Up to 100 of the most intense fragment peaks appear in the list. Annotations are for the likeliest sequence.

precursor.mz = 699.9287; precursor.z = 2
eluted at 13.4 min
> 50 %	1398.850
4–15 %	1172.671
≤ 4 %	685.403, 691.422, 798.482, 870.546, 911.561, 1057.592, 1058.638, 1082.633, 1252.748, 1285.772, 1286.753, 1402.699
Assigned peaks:
685.403	y6
798.482	y7
911.561	y8
1058.638	y9
1172.671	y10
1285.772	y11
870.546	b7
1082.633	b9
1252.748	b11
691.422	precursor-NH3++
1398.850	precursor
Potential peptides:
1) LINFLLRPDVAK (99%)
Modifications: none | Molecular formula: C66H111N17O16 | Precursor error: +2.4 ppm | Explained intensity: 97% | Cleavages seen: 9 of 11 | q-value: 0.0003 | Source protein: Spermidine/putrescine-binding periplasmic protein (potD, P0AFK9) | Organism: Escherichia coli | Neutral mass: 1397.843 Da | Order taken from the database: P8-D9, V10-A11

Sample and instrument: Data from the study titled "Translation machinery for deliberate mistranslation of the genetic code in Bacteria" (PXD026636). Sample species: Escherichia coli. The sample: material: affinity-purified GFP-mCherry reporter protein; extract: trypsin and chymotrypsin digest. Digestion protease: trypsin. Instrument | timsTOF Pro.